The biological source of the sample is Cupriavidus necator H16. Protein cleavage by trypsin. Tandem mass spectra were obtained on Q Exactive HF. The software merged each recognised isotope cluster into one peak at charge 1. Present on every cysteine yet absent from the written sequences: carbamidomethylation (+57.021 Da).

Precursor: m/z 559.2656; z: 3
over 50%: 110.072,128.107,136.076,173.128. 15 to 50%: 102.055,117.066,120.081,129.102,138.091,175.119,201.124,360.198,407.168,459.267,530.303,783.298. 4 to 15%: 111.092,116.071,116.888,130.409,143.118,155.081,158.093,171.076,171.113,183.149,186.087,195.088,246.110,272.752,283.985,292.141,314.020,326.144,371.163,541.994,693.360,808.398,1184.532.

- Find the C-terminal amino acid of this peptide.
  Arginine, written R.

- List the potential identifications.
    VTPGHDFNDYAVGQR 0.99

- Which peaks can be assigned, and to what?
  175.119,y1
360.198,y3
459.267,y4
530.303,y5
693.360,y6
808.398,y7
1184.532,y10
201.124,b2
158.093,y1-NH3
173.128,a2
143.118,AV-CO internal
155.081,PG internal
171.113,AV internal
186.087,GQ internal
195.088,GH internal
292.141,PGH internal
407.168,PGHD internal
110.072,Imm-H
120.081,Imm-F
136.076,Imm-Y